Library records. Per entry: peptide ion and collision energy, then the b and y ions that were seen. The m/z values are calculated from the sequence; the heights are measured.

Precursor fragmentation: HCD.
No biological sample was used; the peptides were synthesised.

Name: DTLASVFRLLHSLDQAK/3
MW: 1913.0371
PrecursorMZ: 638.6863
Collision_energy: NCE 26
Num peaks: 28
147.11 3 y1
217.08 20 b2
218.15 1 y2
330.17 13 b3
346.21 6 y3
399.71 12 y7²⁺
401.20 9 b4
445.74 6 b8²⁺
488.24 1 b5
502.28 2 b9²⁺
558.82 1 b10²⁺
574.32 2 y5
590.84 3 y10²⁺
627.35 8 b11²⁺
661.35 15 y6
664.38 17 y11²⁺
670.87 3 b12²⁺
713.91 16 y12²⁺
757.43 76 y13²⁺
784.93 9 b14²⁺
792.95 100 y14²⁺
798.41 17 y7
848.95 4 b15²⁺
849.49 47 y15²⁺
884.47 5 b16²⁺
911.49 2 y8
1003.56 6 b9
1116.64 8 b10

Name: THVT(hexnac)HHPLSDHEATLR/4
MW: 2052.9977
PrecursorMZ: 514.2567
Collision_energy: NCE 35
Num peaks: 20
175.12 20 y1
239.11 100 b2
338.18 46 b3
363.70 12 y6²⁺
421.21 11 y7²⁺
460.29 28 y4
464.73 21 y8²⁺
471.57 3 y12³⁺
521.27 6 y9²⁺
563.79 4 b8²⁺
569.80 67 y10²⁺
589.33 30 y5
638.33 23 y11²⁺
706.86 12 y12²⁺
726.39 37 y6
841.42 5 y7
928.45 34 y8
1041.53 10 y9
1138.59 85 y10
1275.64 6 y11

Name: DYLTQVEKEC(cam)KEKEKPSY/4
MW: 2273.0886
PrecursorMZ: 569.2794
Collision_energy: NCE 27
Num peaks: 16
182.08 7 y1
279.10 14 b2
366.17 2 y3
392.18 2 b3
551.94 2 y13³⁺
584.79 3 y9²⁺
594.63 7 y14³⁺
623.30 2 y5
628.31 54 y15³⁺
666.01 100 y16³⁺
713.36 1 y11²⁺
720.36 4 b6
777.88 3 y12²⁺
827.41 7 y13²⁺
891.44 4 y14²⁺
941.96 2 y15²⁺